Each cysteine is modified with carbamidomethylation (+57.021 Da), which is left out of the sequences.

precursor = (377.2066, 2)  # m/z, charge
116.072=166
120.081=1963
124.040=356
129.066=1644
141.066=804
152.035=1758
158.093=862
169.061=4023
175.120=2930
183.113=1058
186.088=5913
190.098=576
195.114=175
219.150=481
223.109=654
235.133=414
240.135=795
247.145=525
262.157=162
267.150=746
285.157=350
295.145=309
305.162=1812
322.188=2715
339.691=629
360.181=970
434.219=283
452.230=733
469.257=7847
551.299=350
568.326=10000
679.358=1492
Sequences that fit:
* GQVFFR, 95%
Formula: C36H52N10O8
Theoretical neutral mass: 752.3970 Da
Explained intensity: 80%
Protein match: Serine/threonine-protein kinase pim-1 (PIM1, P11309)
Order not shown by the fragments: G1-Q2
Peak identities: [(568.33, "y4+"), (469.26, "y3+"), (186.09, "b2+"), (169.06, "b2-NH3+"), (175.12, "y1+"), (322.19, "y2+"), (120.08, "F immonium"), (305.16, "y2-NH3+"), (679.36, "y5-NH3+"), (158.09, "a2+"), (267.15, "FF-CO internal"), (452.23, "y3-NH3+"), (247.15, "VF internal"), (219.15, "VF-CO internal"), (285.16, "b3+"), (551.30, "y4-NH3+"), (295.15, "FF internal")]

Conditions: The material is from Homo sapiens. The proteins were cleaved with trypsin. Spectra were acquired by HCD fragmentation.